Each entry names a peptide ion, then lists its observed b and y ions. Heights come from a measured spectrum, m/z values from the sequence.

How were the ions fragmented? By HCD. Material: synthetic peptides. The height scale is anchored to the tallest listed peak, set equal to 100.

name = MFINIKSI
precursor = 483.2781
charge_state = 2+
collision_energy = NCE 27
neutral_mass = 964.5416
132.102/59.81 = y1
219.134/20.10 = y2
279.116/81.64 = b2
347.229/46.34 = y3
574.356/56.30 = y5
687.440/100.00 = y6
834.508/52.64 = y7

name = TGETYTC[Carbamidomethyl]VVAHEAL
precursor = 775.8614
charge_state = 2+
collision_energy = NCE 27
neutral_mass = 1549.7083
132.102/15.83 = y1
159.076/54.25 = b2
288.119/82.42 = b3
389.167/47.31 = b4
469.241/31.01 = y4
540.278/51.76 = y5
639.346/35.23 = y6
653.278/30.05 = b6
738.414/42.90 = y7
898.445/73.05 = y8
999.493/100.00 = y9
1162.556/90.72 = y10
1263.604/72.46 = y11

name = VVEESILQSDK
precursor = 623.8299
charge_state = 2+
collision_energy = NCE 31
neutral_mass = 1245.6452
147.113/7.26 = y1
199.144/63.38 = b2
328.187/13.76 = b3
349.172/19.73 = y3
352.203/0.79 = y6++
395.719/1.05 = y7++
457.229/4.01 = b4
477.230/22.44 = y4
524.761/1.19 = y9++
544.261/2.26 = b5
574.296/3.06 = y10++
590.314/37.52 = y5
657.345/3.05 = b6
703.398/13.93 = y6
790.430/39.75 = y7
919.473/37.33 = y8
1048.516/100.00 = y9
1147.584/11.38 = y10

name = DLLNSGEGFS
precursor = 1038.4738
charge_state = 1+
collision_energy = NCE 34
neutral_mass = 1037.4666
106.050/1.26 = y1
229.118/100.00 = b2
253.118/20.50 = y2
310.140/10.78 = y3
342.202/42.70 = b3
496.204/8.75 = y5
543.277/18.98 = b5
583.236/11.33 = y6
600.299/6.25 = b6
697.279/4.89 = y7
729.341/4.32 = b7
786.363/4.05 = b8
810.363/1.33 = y8

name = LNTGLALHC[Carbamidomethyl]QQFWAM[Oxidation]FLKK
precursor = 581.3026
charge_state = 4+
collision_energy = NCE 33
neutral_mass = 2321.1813
147.113/38.28 = y1
228.134/90.97 = b2
228.137/90.97 = y5+++
275.208/47.63 = y2
329.182/10.94 = b3
341.701/2.73 = y5++
377.220/8.86 = y6++
386.203/6.77 = b4
388.292/18.92 = y3
470.260/17.19 = y7++
490.753/1.43 = b9++
535.360/32.18 = y4
543.794/11.51 = y8++
547.267/10.08 = y12+++
554.782/10.24 = b10++
584.962/2.62 = y13+++
607.823/5.37 = y9++
608.641/12.55 = y14+++
618.811/2.95 = b11++
646.336/6.86 = y15+++
665.343/15.47 = y16+++
682.396/43.24 = y5
683.409/14.93 = b7
699.025/12.30 = y17+++
726.033/7.79 = b18+++
751.868/14.18 = y11++
753.433/100.00 = y6
820.397/40.77 = y12++
820.904/42.87 = b14++
876.939/19.63 = y13++
912.458/36.99 = y14++
939.512/72.07 = y7
969.000/8.23 = y15++
997.511/22.47 = y16++
1086.580/25.93 = y8
1214.639/5.51 = y9
1502.728/5.26 = y11

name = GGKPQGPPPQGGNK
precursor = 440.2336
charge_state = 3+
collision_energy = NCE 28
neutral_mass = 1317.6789
311.669/10.37 = b7++
340.198/11.41 = b4
349.185/31.37 = y7++
360.195/16.80 = b8++
375.199/19.45 = y4
490.251/55.81 = y10++
503.257/8.23 = y5
600.310/100.00 = y6
622.331/42.94 = b7
697.363/16.38 = y7
979.496/9.14 = y10

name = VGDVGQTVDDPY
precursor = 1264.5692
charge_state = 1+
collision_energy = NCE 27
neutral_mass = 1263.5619
272.124/14.06 = b3
279.134/35.96 = y2
371.193/10.49 = b4
394.161/8.92 = y3
428.214/7.10 = b5
509.188/4.64 = y4
556.273/35.18 = b6
608.256/3.58 = y5
657.320/36.99 = b7
709.304/12.44 = y6
756.389/29.30 = b8
837.362/4.39 = y7
871.416/38.92 = b9
894.384/9.37 = y8
986.443/100.00 = b10

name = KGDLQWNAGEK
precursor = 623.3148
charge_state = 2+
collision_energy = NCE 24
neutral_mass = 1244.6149
147.113/47.64 = y1
186.124/12.56 = b2
276.155/13.08 = y2
301.151/40.13 = b3
333.177/28.38 = y3
404.214/19.53 = y4
414.235/18.97 = b4
421.711/2.86 = b7++
457.230/3.93 = b8++
485.741/3.60 = b9++
518.257/29.23 = y5
542.293/18.42 = b5
550.262/2.85 = b10++
559.267/3.14 = y10++
704.336/58.01 = y6
728.373/15.01 = b6
832.395/32.80 = y7
842.416/11.44 = b7
913.453/17.42 = b8
945.479/30.71 = y8
970.474/16.64 = b9
1060.506/17.69 = y9
1099.517/55.40 = b10
1117.527/100.00 = y10

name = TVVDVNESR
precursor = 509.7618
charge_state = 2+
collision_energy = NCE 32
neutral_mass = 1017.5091
175.119/7.99 = y1
201.123/65.97 = b2
262.151/14.86 = y2
300.192/2.28 = b3
302.656/0.83 = y5++
391.194/3.27 = y3
409.704/1.09 = y7++
415.219/2.62 = b4
505.237/16.77 = y4
604.305/42.43 = y5
719.332/53.76 = y6
818.400/100.00 = y7
917.469/1.50 = y8

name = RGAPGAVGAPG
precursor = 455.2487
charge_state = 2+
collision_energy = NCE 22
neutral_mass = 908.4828
173.092/81.74 = y2
244.129/1.65 = y3
285.167/0.56 = b3
301.151/0.95 = y4
305.177/2.07 = b7++
333.688/12.01 = b8++
369.206/5.68 = b9++
400.219/0.81 = y5
417.733/0.40 = b10++
510.278/2.63 = b6
609.347/5.13 = b7
625.330/0.50 = y8
666.368/12.63 = b8
737.405/100.00 = b9